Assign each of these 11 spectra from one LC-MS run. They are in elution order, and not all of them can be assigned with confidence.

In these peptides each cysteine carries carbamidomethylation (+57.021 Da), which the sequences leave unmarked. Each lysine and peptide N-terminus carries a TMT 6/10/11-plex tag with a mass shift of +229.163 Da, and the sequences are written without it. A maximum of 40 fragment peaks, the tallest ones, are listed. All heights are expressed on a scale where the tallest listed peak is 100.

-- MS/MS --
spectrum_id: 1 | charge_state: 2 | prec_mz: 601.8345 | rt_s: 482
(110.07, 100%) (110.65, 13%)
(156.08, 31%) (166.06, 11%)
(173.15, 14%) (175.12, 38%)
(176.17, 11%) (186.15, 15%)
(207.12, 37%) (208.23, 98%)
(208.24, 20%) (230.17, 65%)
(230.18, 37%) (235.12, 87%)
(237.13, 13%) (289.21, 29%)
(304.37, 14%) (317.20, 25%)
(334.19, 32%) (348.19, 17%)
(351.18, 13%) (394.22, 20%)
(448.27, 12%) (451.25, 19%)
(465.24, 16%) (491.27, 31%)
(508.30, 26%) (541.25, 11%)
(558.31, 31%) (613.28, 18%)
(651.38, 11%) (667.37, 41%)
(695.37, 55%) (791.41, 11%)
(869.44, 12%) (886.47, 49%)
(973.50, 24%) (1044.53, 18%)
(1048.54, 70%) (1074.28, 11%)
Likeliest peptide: SPSGHPHVR (more likely than not, 70%)
Assigned peaks:
175.12  y1
508.30  y4
886.47  y8
317.20  b1
558.31  b4
695.37  b5
348.19  b5++
465.24  b7++
394.22  y3-NH3
491.27  y4-NH3
869.44  y8-NH3
289.21  a1
667.37  a5
334.19  internal-PHV
613.28  internal-PSGHPH
110.07  immonium H
230.17  whole tag

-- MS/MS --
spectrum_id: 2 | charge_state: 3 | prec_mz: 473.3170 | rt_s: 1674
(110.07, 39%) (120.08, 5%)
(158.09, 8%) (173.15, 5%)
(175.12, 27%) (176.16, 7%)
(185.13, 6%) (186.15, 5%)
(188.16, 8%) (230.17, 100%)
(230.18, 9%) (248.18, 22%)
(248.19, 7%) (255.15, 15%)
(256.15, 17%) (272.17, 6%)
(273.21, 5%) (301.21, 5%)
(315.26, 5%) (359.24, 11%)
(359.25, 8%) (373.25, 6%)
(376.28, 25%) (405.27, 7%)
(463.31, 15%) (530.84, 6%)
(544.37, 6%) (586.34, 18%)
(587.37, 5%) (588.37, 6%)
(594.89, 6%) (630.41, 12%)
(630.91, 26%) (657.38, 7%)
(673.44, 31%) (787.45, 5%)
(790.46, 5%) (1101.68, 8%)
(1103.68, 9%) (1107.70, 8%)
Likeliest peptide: TGKPISK (more likely than not, 75%)
Assigned peaks:
376.28  y1
463.31  y2
673.44  y4
544.37  y6++
373.25  b3++
230.17  whole tag

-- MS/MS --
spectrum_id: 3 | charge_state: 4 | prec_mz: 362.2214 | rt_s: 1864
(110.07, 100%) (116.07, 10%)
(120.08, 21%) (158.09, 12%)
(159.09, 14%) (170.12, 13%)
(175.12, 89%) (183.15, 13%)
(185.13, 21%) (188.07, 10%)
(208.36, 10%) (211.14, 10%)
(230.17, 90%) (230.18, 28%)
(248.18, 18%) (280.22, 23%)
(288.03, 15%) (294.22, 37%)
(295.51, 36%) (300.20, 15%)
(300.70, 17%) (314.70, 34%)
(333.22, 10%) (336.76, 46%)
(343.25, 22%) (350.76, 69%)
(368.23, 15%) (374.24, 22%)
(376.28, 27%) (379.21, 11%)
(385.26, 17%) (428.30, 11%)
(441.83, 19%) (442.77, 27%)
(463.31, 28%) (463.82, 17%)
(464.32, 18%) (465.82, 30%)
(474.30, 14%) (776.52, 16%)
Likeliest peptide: no confident match

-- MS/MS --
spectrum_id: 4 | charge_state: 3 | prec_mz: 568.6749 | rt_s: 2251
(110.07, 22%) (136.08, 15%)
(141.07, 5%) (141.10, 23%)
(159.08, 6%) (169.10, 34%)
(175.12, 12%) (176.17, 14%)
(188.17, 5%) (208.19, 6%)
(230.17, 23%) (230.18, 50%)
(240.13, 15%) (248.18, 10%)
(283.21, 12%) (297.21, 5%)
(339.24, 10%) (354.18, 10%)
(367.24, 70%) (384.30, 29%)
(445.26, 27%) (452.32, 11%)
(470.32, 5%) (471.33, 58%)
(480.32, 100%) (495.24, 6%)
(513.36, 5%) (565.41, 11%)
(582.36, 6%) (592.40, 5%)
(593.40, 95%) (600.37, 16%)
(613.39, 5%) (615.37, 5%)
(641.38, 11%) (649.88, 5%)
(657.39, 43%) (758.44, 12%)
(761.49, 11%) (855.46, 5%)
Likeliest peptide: unidentified

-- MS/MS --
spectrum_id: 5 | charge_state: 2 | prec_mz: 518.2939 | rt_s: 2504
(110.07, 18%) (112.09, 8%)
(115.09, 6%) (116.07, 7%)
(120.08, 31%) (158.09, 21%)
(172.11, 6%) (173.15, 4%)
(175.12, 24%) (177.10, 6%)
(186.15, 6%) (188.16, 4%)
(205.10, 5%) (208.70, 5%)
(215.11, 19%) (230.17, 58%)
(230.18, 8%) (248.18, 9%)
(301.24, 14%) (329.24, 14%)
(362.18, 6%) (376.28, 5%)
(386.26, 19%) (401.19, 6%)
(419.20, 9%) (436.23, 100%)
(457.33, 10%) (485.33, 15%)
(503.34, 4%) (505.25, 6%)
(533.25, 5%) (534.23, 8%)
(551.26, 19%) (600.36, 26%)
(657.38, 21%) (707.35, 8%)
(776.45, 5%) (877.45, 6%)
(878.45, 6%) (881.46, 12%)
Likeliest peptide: unassigned

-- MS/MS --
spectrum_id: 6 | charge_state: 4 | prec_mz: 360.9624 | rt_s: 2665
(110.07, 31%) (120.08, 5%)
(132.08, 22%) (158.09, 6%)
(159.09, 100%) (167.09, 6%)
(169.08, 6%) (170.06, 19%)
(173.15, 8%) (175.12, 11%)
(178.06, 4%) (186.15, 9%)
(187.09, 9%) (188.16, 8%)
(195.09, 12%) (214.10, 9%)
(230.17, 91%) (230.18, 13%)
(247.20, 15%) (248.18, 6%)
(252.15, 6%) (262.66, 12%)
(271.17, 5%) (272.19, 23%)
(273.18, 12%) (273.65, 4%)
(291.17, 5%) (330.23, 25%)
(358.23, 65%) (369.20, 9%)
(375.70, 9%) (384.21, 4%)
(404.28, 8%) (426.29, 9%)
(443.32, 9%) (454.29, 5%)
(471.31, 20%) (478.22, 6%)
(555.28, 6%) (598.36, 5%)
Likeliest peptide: not identified

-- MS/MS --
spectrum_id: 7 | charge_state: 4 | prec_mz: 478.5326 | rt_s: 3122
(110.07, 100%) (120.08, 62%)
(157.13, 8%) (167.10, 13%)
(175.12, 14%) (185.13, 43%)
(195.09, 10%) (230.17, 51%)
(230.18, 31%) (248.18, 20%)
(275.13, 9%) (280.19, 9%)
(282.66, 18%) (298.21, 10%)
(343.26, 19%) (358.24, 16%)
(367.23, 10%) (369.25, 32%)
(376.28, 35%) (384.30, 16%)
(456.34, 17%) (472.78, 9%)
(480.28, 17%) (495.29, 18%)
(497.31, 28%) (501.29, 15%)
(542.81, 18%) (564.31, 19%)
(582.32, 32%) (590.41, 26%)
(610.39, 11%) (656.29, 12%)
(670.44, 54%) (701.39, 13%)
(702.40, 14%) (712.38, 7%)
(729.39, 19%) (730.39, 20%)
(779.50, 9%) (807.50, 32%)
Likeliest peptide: no reliable match

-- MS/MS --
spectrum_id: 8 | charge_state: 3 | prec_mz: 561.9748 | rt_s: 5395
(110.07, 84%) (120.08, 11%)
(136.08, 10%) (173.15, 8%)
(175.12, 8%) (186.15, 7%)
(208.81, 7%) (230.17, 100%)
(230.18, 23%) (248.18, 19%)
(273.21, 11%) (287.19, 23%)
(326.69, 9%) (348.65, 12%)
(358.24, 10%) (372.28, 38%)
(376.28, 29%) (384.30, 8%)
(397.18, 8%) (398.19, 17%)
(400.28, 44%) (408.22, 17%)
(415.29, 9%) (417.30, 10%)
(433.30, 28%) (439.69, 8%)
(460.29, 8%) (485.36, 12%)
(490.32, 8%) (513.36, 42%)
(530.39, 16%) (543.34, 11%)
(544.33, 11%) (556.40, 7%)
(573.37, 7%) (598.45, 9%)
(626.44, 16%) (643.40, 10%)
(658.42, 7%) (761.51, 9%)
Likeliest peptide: unassigned

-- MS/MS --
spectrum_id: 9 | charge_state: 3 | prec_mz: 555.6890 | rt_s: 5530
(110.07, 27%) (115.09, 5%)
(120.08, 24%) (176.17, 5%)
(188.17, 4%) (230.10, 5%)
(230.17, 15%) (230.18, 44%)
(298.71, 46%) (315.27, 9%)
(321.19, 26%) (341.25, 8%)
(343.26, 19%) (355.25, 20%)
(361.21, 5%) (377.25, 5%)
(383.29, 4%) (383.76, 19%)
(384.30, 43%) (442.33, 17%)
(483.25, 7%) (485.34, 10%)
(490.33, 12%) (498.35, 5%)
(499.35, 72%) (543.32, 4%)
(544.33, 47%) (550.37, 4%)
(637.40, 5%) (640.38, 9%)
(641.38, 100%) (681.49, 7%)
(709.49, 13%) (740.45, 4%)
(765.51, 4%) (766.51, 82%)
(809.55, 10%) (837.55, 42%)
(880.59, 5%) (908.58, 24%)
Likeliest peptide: no peptide assigned

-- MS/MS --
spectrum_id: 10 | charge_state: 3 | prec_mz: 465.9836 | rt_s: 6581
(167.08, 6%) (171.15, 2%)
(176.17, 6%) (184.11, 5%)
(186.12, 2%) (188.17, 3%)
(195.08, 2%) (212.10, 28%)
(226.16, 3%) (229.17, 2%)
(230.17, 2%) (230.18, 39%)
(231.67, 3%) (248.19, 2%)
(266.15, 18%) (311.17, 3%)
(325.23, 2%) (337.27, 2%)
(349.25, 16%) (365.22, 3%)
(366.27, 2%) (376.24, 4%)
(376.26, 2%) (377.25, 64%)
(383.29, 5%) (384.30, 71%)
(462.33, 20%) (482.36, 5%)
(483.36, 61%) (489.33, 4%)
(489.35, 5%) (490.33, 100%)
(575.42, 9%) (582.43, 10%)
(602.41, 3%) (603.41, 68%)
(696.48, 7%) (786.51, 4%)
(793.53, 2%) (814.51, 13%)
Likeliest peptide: not identified

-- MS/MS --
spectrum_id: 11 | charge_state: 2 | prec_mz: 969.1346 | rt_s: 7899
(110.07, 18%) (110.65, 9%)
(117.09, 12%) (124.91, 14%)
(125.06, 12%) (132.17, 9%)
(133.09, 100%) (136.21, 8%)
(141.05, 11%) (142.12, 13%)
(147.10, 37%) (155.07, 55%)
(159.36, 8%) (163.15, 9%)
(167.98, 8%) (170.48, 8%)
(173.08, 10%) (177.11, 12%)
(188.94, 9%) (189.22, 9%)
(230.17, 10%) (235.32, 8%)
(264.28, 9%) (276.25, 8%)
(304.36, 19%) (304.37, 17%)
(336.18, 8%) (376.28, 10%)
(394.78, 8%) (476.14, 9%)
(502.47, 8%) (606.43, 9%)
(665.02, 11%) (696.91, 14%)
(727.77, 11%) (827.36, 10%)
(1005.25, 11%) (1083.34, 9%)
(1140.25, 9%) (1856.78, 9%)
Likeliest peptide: none found

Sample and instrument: organism=Homo sapiens. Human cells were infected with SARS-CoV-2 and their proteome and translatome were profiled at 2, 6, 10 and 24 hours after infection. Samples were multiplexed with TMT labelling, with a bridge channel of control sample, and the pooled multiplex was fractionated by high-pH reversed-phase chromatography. Cleaved with trypsin. Run on Q Exactive HF, fragmented with HCD.